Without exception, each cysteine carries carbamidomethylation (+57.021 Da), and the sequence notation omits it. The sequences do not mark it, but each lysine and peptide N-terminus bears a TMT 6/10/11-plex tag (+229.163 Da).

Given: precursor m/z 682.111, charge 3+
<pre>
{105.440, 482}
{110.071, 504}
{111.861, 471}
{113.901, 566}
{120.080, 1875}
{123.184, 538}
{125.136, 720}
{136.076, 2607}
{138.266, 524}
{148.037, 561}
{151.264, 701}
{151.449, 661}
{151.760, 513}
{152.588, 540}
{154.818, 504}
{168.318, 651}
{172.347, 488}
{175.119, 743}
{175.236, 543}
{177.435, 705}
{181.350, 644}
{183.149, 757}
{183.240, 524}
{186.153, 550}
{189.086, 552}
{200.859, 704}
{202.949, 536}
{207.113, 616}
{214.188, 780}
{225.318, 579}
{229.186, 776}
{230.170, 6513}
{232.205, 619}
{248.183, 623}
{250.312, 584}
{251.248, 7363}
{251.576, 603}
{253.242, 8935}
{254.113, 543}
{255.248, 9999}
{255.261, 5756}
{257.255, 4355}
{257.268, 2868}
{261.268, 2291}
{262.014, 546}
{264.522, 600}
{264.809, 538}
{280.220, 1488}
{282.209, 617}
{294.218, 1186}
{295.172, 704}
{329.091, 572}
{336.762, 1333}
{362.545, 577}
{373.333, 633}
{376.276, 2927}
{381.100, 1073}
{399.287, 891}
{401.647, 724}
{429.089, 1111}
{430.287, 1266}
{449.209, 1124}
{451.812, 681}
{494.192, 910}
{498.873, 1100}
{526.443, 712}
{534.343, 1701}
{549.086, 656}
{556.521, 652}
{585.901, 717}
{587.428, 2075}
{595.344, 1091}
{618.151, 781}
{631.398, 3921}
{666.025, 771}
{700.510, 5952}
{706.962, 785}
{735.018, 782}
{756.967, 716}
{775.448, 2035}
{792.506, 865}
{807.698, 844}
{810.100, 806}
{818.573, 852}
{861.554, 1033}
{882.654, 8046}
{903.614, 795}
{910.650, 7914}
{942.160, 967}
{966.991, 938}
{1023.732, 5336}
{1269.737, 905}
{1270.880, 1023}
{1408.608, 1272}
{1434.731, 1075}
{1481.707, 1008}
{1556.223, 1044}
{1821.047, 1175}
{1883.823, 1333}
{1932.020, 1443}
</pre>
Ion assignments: 376.276 is y1, 534.343 is y3, 631.398 is y4, 775.448 is y6, 587.428 is b1, 294.218 is b1(2+), 700.510 is b2, 399.287 is b3(2+), 910.650 is b4, 1023.732 is b5, 585.901 is b6(2+), 430.287 is y2-17, 882.654 is a4, 120.080 is imm(F), 230.170 is intact tag
What it could be:
#1 KIPLLFVGSPSAK, 0.99
Cleavages seen: 10 of 12 | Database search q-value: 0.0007 | Protein: All-trans-retinol 13,14-reductase (A0A3Q2CY45) | Residues: 431-443 | Organism: Cyprinodon variegatus | Order not shown by the fragments: G8-S9, S11-A12

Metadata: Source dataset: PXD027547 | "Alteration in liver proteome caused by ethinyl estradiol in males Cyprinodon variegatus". Species: Cyprinodon variegatus. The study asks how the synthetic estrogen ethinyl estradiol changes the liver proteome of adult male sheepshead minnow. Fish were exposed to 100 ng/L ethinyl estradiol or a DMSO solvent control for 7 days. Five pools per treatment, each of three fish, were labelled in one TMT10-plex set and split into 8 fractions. Sample details: run type: fraction series; material: liver; sex: male; TMT mix: 5 ethinyl estradiol 100 ng/L pools and 5 solvent control (DMSO) pools; time: 7 days exposure. Protease: trypsin. Data acquired on LTQ Orbitrap Elite.